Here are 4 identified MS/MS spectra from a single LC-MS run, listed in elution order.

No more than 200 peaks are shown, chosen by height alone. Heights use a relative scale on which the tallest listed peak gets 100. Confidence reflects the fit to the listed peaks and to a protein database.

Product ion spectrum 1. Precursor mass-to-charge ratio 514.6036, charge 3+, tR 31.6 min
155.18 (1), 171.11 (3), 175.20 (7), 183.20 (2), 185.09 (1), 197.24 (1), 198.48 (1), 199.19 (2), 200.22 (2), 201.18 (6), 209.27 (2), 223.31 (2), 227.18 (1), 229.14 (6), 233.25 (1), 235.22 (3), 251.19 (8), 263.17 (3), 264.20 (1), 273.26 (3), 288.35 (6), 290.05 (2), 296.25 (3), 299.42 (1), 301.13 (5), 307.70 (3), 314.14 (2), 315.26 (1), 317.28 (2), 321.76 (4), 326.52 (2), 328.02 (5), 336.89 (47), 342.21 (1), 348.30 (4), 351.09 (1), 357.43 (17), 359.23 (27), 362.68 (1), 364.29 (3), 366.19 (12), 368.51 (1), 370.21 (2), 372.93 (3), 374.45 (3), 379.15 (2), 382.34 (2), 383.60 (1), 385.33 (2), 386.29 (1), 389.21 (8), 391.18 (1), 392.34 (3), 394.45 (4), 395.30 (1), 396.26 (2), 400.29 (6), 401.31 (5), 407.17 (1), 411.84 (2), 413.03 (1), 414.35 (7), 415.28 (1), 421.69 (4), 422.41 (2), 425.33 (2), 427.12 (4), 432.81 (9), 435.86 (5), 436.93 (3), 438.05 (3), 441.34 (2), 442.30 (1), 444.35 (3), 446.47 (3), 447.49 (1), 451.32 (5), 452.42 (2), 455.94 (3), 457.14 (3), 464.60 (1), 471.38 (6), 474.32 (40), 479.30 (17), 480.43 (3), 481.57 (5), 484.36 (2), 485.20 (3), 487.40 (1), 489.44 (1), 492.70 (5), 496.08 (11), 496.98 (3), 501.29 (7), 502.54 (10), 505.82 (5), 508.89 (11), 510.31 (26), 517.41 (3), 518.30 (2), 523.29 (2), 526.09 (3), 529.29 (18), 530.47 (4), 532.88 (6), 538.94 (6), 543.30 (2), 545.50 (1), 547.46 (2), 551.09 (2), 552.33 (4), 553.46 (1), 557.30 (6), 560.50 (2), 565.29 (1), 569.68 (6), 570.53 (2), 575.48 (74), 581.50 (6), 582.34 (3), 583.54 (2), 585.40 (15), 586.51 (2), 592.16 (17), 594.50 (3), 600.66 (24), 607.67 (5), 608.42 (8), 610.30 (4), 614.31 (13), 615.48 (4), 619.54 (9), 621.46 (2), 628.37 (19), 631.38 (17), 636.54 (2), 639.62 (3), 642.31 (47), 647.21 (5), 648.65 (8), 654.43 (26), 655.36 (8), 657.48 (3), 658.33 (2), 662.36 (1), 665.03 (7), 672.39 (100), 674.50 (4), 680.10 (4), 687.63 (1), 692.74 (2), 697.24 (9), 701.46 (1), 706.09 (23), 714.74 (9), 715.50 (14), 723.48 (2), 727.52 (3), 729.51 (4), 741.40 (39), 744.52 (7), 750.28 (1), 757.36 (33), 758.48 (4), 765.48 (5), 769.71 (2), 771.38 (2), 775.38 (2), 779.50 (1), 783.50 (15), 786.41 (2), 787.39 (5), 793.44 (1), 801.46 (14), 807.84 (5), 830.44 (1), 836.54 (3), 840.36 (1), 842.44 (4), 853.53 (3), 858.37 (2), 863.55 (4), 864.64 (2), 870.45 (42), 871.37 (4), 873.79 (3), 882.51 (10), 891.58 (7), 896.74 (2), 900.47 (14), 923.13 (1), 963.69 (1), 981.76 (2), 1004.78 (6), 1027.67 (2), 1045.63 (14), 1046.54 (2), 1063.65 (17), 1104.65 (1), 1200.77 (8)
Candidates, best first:
1. IDIHYVEPTDALR, 99%
Calculated mass: 1540.7886 Da
Share of listed intensity explained: 44%
Stretches of unproven order: A11-L12
Peak labels: 175.20 y1, 201.18 a2, 229.14 b2, 336.89 y6^2+, 359.23 y3, 474.32 y4, 479.30 b4, 480.43 b4 13C, 508.89 parent-H2O^3+, 557.30 y5-H2O, 575.48 y5, 600.66 y10^2+, 614.31 a5, 642.31 b5, 672.39 y6, 706.09 y12-H2O^2+, 714.74 y12^2+, 741.40 b6, 801.46 y7, 870.45 b7, 871.37 b7 13C, 882.51 y8-H2O, 900.47 y8, 1063.65 y9

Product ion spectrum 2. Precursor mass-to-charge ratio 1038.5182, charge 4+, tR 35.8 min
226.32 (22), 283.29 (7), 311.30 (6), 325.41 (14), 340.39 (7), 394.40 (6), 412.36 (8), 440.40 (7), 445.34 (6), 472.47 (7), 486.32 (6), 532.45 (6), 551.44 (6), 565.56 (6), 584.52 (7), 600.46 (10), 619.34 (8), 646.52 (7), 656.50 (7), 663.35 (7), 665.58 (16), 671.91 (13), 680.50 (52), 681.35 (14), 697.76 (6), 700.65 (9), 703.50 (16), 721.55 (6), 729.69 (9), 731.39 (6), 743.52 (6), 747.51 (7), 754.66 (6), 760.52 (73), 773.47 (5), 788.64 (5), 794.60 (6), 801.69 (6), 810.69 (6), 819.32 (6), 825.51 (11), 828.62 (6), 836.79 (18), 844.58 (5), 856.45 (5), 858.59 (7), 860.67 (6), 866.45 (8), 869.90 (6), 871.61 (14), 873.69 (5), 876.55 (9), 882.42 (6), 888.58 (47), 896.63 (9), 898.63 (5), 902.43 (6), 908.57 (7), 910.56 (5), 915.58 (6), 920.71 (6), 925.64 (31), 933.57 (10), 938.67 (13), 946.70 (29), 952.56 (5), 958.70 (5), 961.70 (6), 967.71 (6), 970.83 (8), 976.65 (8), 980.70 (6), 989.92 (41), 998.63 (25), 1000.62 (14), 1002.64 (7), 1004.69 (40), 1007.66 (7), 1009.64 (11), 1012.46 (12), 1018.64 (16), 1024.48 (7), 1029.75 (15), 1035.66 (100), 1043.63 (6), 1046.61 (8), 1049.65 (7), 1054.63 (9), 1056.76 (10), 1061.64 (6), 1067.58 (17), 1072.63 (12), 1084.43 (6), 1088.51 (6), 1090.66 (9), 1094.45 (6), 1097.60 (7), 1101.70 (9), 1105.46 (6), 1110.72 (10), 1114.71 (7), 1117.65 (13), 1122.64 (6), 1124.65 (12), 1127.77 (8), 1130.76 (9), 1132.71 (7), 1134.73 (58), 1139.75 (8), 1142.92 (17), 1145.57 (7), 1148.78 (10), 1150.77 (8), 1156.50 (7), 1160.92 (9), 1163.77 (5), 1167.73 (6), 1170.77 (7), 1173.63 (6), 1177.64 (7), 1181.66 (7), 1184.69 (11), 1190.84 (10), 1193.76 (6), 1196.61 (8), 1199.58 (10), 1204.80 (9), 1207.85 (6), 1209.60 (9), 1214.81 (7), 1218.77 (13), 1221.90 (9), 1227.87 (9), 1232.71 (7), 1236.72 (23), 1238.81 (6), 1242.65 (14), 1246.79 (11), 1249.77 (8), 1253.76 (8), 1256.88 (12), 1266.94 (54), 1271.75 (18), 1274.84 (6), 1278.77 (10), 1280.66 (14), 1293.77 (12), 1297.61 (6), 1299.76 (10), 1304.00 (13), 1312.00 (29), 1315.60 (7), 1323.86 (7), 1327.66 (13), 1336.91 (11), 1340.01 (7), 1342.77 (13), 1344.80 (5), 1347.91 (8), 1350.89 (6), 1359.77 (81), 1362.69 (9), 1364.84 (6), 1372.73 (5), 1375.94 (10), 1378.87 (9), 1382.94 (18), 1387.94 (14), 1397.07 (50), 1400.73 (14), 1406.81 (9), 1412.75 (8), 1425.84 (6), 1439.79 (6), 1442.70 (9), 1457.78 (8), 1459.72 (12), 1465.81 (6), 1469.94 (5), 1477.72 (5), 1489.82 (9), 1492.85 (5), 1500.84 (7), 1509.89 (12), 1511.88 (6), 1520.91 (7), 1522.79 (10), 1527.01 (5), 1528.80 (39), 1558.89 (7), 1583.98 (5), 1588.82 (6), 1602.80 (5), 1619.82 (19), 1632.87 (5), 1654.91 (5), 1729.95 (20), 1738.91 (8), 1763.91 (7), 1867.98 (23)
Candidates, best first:
1. FYTIGKDIEGFEGAPLEPKPVQDPYPQVFQGGNSQAAR, 99%
Calculated mass: 4150.0436 Da
Share of listed intensity explained: 38%
Stretches of unproven order: F1-Y2, I4-G5, K6-D7, P15-L16, P18-D23, P26-Q27, Q35-R38
Peak labels: 283.29 a2, 311.30 b2, 412.36 b3, 445.34 y4, 532.45 y5, 646.52 y6, 680.50 y13^2+, 703.50 y7, 729.69 b13^2+, 760.52 y8, 825.51 b7, 888.58 y9, 938.67 b8, 1018.64 y10-NH3, 1035.66 y10, 1049.65 b9-H2O, 1067.58 b9, 1117.65 y11-NH3, 1124.65 b10, 1134.73 y11, 1142.92 y21^2+, 1190.84 y33^3+, 1253.76 b11-H2O, 1266.94 b23^2+, 1271.75 b11, 1342.77 y13-NH3, 1347.91 y25^2+, 1359.77 y13, 1387.94 b25-H2O^2+, 1397.07 b25^2+, 1400.73 b12, 1439.79 b13-H2O, 1457.78 b13, 1522.79 y14, 1528.80 b14, 1558.89 b28^2+, 1619.82 y15, 1738.91 b16, 1867.98 b17

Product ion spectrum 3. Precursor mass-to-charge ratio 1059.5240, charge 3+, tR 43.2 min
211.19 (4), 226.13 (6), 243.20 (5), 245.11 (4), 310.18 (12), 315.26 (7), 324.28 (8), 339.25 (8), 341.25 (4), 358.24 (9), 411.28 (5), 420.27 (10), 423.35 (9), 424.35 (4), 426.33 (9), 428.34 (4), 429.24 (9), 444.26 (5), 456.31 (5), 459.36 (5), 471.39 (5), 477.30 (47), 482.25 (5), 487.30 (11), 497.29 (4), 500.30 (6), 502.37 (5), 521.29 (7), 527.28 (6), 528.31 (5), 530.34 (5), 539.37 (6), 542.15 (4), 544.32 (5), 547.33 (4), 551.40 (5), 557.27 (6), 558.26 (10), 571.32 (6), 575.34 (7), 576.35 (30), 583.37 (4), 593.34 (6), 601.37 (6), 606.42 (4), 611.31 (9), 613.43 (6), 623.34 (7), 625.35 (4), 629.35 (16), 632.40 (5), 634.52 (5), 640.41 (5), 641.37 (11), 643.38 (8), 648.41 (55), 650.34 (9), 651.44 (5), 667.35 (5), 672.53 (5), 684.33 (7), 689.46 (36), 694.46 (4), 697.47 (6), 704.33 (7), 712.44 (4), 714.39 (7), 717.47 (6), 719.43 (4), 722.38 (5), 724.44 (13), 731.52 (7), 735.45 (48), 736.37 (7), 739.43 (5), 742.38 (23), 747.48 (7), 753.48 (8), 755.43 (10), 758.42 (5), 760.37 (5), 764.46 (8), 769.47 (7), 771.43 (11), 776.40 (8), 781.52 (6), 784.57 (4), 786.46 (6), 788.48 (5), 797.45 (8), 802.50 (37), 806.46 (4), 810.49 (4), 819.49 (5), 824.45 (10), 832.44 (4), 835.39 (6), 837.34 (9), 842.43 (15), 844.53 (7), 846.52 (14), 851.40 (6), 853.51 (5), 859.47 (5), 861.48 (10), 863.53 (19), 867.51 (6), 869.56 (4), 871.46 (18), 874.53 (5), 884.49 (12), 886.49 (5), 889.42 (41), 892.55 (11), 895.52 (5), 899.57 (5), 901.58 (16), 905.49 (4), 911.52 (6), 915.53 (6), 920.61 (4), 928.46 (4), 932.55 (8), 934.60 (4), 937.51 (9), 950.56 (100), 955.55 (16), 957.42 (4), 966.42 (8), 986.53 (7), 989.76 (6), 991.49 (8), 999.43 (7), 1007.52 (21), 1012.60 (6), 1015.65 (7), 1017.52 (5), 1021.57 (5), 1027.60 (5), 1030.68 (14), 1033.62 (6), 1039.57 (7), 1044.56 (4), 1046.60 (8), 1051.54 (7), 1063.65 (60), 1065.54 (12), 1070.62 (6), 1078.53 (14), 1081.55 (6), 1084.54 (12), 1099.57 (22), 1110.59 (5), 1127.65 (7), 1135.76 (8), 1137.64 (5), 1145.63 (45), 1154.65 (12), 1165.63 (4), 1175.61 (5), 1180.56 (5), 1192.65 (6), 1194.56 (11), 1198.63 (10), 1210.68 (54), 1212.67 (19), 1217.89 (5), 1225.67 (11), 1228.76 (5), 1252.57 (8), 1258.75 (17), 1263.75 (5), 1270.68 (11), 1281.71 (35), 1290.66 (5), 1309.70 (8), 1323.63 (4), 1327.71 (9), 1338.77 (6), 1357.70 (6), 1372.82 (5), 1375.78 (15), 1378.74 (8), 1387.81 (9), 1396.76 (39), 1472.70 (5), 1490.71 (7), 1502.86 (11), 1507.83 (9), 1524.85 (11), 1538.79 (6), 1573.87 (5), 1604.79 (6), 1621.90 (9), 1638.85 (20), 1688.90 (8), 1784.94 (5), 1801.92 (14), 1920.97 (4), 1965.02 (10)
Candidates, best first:
1. GGAEGGAELFPILYYNQDAFLSQSPQLYK, 99%
Calculated mass: 3175.5502 Da
Share of listed intensity explained: 42%
Stretches of unproven order: G1-E4, Y28-K29
Peak labels: 310.18 y2, 315.26 b4, 423.35 y3, 429.24 b6, 482.25 b7-H2O, 500.30 b7, 551.40 y4, 611.31 b8-H2O, 629.35 b8, 641.37 y11^2+, 648.41 y5, 717.47 y6-H2O, 724.44 b9-H2O, 735.45 y6, 736.37 y6 13C, 742.38 b9, 846.52 y7-NH3, 861.48 a10, 863.53 y7, 871.46 b10-H2O, 889.42 b10, 892.55 y15-H2O^2+, 901.58 y15^2+, 932.55 y8-H2O, 950.56 y8, 986.53 b11, 1030.68 y17-H2O^2+, 1039.57 y17^2+, 1046.60 y9-NH3, 1063.65 y9, 1081.55 b12-H2O, 1099.57 b12, 1135.76 y19-H2O^2+, 1192.65 y10-H2O, 1210.68 y10, 1212.67 b13, 1263.75 y11-H2O, 1281.71 y11, 1375.78 b14, 1378.74 y12-H2O, 1396.76 y12, 1507.83 y13-NH3, 1524.85 y13, 1538.79 b15, 1638.85 y14, 1801.92 y15, 1965.02 y16

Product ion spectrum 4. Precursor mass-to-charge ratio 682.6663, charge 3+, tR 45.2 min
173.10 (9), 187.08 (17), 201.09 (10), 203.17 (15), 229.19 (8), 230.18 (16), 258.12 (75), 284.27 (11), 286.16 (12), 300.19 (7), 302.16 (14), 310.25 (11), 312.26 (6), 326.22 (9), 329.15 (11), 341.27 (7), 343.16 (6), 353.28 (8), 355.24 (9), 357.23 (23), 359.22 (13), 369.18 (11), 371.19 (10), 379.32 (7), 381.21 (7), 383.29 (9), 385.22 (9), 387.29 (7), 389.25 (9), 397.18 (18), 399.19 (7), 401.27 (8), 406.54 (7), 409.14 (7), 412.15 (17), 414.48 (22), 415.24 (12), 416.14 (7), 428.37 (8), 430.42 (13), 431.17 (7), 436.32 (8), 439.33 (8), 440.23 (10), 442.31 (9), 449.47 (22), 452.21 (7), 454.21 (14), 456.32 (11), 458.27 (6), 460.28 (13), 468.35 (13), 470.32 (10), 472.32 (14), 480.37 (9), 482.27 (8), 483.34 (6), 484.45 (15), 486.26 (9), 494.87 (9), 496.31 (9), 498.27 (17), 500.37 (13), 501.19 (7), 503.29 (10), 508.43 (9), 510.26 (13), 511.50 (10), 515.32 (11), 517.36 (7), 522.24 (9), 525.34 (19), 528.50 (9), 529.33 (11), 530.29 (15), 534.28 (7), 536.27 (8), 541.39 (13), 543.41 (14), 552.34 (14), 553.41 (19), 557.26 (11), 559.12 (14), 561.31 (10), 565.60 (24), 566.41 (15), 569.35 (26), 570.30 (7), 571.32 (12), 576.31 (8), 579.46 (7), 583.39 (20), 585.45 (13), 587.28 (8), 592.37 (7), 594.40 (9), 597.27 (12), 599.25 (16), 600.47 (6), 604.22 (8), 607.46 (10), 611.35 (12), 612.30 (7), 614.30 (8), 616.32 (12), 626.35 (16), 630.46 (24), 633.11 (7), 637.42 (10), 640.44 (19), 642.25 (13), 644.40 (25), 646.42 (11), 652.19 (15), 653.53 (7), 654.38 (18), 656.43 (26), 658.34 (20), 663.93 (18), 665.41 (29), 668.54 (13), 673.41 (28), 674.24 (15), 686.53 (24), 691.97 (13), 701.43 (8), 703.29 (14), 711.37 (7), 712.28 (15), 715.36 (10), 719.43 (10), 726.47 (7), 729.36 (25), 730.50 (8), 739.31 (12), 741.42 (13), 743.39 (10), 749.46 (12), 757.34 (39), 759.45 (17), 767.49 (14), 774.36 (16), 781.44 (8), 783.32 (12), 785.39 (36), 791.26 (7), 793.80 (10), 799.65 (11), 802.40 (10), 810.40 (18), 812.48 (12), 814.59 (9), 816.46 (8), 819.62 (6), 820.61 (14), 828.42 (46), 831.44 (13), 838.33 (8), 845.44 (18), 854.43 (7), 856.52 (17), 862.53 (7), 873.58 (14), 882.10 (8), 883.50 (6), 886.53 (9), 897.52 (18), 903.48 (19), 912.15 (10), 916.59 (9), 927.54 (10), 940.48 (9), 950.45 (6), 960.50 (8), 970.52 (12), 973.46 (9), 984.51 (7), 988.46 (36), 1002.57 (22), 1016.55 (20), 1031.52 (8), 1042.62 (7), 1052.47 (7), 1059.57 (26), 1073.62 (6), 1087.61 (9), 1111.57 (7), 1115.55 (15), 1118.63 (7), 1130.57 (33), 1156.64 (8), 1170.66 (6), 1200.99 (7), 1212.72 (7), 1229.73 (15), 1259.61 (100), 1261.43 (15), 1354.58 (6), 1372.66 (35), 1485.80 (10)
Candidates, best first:
1. AWVGDDLAC(cam)AAEIITAEGAI, 99%
Calculated mass: 2044.9776 Da
Share of listed intensity explained: 24%
Stretches of unproven order: A1-W2, G4-D5, E17-G18, A19-I20
Peak labels: 203.17 y2, 230.18 a2, 258.12 b2, 357.23 b3, 371.19 y4-H2O, 389.25 y4, 442.31 y5-H2O, 460.28 y5, 529.33 b5, 530.29 b10^2+, 561.31 y6, 630.46 b12^2+, 644.40 b6, 656.43 y7-H2O, 743.39 b14^2+, 757.34 b7, 810.40 b8-H2O, 828.42 b8, 916.59 y9, 988.46 b9, 1059.57 b10, 1130.57 b11, 1259.61 b12, 1372.66 b13, 1485.80 b14

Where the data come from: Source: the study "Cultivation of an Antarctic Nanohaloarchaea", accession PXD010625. The sample: run type: fraction series; organism: Candidatus Nanohaloarchaeum antarcticus with Halorubrum lacusprofundi (enrichment co-culture); material: cells (whole cell protein extract); extract: SDS-PAGE gel slice, in-gel trypsin digest; fraction: gel slice 52-95 kDa. Cleaved with trypsin. The peptides were measured on Orbitrap Fusion Lumos. Low-resolution MS/MS; allow 0.5 m/z on fragment masses.